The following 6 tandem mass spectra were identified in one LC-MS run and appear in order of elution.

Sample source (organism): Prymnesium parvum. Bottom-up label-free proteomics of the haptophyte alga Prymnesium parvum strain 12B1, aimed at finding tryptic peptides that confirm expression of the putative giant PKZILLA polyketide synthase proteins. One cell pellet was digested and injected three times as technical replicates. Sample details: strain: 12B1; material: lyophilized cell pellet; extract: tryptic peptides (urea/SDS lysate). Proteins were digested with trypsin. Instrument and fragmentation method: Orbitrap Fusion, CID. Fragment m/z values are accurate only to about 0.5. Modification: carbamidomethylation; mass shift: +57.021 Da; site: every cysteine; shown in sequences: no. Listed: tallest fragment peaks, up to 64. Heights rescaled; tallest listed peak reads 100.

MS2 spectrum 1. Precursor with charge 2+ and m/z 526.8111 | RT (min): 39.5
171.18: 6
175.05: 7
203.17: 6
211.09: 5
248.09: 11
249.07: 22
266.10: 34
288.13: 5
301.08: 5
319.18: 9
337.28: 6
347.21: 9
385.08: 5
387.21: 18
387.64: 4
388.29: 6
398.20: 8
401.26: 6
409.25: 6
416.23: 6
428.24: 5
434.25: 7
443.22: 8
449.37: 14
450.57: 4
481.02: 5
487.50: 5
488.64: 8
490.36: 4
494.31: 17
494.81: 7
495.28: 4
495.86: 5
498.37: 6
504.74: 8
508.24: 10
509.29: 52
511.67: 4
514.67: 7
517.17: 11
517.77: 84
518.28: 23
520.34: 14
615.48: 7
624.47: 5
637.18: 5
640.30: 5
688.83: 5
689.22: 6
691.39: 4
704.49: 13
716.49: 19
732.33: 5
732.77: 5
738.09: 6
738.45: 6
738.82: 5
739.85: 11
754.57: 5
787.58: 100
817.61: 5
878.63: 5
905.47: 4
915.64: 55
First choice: HQATTLLLR (confident, 99%)
Chemical formula: C46H81N15O13
Protein's organism: Prymnesium parvum
Measured neutral mass: 1051.608 Da
Matched peaks:
401.26 y3
615.48 y5
716.49 y6
787.58 y7
915.64 y8
266.10 b2
337.28 b3
878.63 b8
449.37 y8-H2O++
248.09 b2-H2O
249.07 b2-NH3
319.18 b3-H2O
517.77 precursor-H2O++

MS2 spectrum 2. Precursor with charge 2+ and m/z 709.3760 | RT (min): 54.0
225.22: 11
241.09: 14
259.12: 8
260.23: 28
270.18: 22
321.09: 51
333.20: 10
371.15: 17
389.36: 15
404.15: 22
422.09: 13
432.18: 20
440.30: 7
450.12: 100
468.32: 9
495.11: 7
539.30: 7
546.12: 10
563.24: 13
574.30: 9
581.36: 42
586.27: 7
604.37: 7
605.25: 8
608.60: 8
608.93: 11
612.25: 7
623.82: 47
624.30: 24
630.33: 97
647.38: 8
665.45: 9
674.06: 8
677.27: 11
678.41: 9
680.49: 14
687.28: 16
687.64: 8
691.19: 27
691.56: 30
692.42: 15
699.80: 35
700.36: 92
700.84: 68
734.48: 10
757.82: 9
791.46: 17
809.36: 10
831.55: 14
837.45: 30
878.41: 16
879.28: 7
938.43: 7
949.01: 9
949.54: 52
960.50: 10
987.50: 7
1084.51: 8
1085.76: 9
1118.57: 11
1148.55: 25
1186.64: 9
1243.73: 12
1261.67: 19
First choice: RIPNAGVETFTGR (confident, 99%)
Chemical formula: C61H100N20O19
Protein's organism: Prymnesium parvum
Measured neutral mass: 1416.737 Da
Matched peaks:
333.20 y3
581.36 y5
809.36 y7
1148.55 y11
1261.67 y12
270.18 b2
837.45 b8
938.43 b9
1186.64 b11
1243.73 b12
563.24 y5-H2O
700.36 precursor-H2O++

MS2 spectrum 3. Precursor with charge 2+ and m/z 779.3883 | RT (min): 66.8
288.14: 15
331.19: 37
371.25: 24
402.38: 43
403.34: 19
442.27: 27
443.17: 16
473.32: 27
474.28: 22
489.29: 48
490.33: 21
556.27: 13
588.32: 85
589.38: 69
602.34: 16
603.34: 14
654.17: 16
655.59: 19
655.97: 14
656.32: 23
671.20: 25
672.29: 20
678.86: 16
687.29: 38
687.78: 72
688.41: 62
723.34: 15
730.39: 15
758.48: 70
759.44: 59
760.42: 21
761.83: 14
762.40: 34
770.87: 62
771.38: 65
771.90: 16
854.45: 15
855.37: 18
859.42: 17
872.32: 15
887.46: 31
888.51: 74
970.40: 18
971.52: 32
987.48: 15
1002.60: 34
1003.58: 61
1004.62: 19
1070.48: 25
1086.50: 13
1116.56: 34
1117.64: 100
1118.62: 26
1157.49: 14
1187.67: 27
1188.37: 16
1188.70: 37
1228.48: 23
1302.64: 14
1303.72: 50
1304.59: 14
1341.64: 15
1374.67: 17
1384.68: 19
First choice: LAADANDEAVDAALAK (confident, 99%)
Chemical formula: C65H108N18O26
Protein's organism: Prymnesium parvum
Measured neutral mass: 1556.762 Da
Matched peaks:
331.19 y3
402.38 y4
473.32 y5
588.32 y6
687.29 y7
758.48 y8
887.46 y9
1002.60 y10
1116.56 y11
1187.67 y12
1302.64 y13
371.25 b4
442.27 b5
556.27 b6
671.20 b7
970.40 b10
654.17 b7-NH3
854.45 b9-NH3
771.38 precursor-NH3++

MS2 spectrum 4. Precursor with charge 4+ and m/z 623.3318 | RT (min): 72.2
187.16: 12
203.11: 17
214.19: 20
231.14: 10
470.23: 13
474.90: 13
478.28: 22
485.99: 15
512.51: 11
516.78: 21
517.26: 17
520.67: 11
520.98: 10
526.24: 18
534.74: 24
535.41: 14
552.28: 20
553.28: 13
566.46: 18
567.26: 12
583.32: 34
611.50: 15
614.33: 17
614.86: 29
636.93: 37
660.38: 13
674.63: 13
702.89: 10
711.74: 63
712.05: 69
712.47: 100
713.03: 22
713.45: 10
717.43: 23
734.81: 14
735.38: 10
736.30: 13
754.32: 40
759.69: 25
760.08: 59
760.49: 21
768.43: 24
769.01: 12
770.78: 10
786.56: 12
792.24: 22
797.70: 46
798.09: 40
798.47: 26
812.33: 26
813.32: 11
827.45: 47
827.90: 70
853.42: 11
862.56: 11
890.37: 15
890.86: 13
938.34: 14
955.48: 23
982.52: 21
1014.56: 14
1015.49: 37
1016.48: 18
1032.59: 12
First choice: VNQQIKDELPVHTQEASLELAK (fairly confident, 90%)
Chemical formula: C108H180N30O37
Protein's organism: Prymnesium parvum
Measured neutral mass: 2489.298 Da
Matched peaks:
660.38 y6
712.05 y13++
768.43 y14++
890.37 y16++
636.93 y17+++
674.63 y18+++
760.08 y20+++
798.09 y21+++
214.19 b2
470.23 b4
583.32 b5
955.48 b8
478.28 b8++
534.74 b9++

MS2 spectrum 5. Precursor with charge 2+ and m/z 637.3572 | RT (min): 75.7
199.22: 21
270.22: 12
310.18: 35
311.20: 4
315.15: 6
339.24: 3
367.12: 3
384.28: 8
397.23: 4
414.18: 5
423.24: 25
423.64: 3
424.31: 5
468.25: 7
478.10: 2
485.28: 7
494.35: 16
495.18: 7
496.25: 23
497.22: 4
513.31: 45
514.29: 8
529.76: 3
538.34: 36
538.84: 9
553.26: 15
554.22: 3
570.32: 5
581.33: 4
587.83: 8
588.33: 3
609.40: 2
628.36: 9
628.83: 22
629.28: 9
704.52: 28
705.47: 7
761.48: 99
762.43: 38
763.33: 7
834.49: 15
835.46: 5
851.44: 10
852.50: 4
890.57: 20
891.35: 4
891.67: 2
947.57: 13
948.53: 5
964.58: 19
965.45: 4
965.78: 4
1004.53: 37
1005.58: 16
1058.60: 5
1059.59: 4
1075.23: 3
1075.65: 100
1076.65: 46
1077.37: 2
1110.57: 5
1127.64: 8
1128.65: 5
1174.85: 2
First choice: VVANEGPLALYK (confident, 99%)
Chemical formula: C59H96N14O17
Protein's organism: Prymnesium parvum
Measured neutral mass: 1272.700 Da
Matched peaks:
310.18 y2
423.24 y3
494.35 y4
704.52 y6
761.48 y7
890.57 y8
1004.53 y9
1075.65 y10
538.34 y10++
587.83 y11++
199.22 b2
270.22 b3
384.28 b4
513.31 b5
570.32 b6
851.44 b9
964.58 b10
1127.64 b11
1058.60 y10-NH3
496.25 b5-NH3
553.26 b6-NH3
834.49 b9-NH3
947.57 b10-NH3
1110.57 b11-NH3
485.28 a5
628.36 precursor-H2O++
495.18 y4 M+1
497.22 b5-NH3 M+1
514.29 b5 M+1
554.22 b6-NH3 M+1
705.47 y6 M+1
762.43 y7 M+1
835.46 b9-NH3 M+1
852.50 b9 M+1
948.53 b10-NH3 M+1
965.45 b10 M+1
1005.58 y9 M+1
1076.65 y10 M+1
1128.65 b11 M+1

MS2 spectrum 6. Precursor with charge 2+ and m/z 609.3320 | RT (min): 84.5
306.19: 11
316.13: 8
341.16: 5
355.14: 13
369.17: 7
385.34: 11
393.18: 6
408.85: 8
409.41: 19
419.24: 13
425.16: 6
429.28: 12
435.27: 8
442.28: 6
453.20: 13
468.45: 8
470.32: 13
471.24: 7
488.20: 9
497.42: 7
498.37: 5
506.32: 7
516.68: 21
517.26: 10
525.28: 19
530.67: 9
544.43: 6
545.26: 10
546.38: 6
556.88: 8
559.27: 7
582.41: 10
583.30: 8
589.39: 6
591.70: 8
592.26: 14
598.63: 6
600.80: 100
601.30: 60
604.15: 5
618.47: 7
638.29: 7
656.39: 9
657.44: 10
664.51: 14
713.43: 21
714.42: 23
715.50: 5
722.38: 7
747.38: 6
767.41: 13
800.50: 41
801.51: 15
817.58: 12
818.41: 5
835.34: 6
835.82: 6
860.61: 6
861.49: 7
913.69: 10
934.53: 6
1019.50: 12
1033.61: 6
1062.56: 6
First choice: QAASFGPASLLR (confident, 99%)
Chemical formula: C54H88N16O16
Protein's organism: Prymnesium parvum
Measured neutral mass: 1216.649 Da
Matched peaks:
559.27 y5
656.39 y6
713.43 y7
860.61 y8
817.58 b9
470.32 y4-H2O
341.16 b4-NH3
800.50 b9-NH3
488.20 b5-NH3 or y4
545.26 b6-NH3 or y11++
600.80 precursor-H2O++
601.30 precursor-NH3++
801.51 b9-NH3 M+1
818.41 b9 M+1